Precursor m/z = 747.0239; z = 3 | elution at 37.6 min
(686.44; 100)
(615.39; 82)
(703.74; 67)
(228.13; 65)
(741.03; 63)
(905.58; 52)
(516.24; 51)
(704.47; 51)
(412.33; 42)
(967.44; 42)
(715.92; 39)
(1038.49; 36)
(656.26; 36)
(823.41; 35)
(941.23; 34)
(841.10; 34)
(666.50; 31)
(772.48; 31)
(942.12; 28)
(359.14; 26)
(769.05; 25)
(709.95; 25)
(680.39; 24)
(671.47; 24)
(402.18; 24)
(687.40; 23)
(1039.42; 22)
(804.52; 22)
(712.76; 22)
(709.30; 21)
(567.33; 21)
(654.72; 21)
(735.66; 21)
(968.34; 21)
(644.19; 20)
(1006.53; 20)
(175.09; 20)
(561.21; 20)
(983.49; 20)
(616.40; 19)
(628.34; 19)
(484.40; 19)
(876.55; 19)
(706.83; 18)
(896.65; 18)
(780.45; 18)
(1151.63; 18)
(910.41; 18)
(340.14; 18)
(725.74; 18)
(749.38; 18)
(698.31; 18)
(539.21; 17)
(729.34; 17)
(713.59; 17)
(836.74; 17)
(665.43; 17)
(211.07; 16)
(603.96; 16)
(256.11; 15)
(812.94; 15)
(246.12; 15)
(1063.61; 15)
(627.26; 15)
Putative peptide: INMAHLC(+305.07)IAGSHAVNGVAR
Certainty: highly likely, 90%
Precursor error: +1.9 ppm | Intensity explained: 60% | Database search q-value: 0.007
Peak labels:
mz,ion
175.09,y1
211.07,b2-NH3
228.13,b2
246.12,y2
359.14,b3
402.18,y4
412.33,y8²⁺
484.40,y10²⁺
516.24,y5
539.21,a5
567.33,b5 or y12-H2O²⁺
615.39,y6
616.40,y6+i
656.26,b10-H2O²⁺
671.47,y17³⁺
680.39,b6
686.44,y7
687.40,y7+i
709.30,b11²⁺ or y18³⁺
741.03,precursor-H2O³⁺
780.45,y13²⁺
812.94,b13²⁺
823.41,y8
836.74,y14²⁺
905.58,y15²⁺
910.41,y9
941.23,y16²⁺
967.44,y10
968.34,y10+i
1006.53,y17²⁺
1038.49,y11
1039.42,y11+i
1063.61,y18²⁺
1151.63,y12

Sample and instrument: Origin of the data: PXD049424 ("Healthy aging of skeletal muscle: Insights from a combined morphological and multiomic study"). Sample from Homo sapiens. Sample details: material: skeletal muscle biopsy; clinical group: healthy (no neuromuscular disorder); extract: whole tissue protein lysate, tryptic digest. The protease here was trypsin. For these measurements the instrument was Orbitrap Fusion Lumos and fragmentation was done by HCD. Fragment tolerance: 0.5 m/z.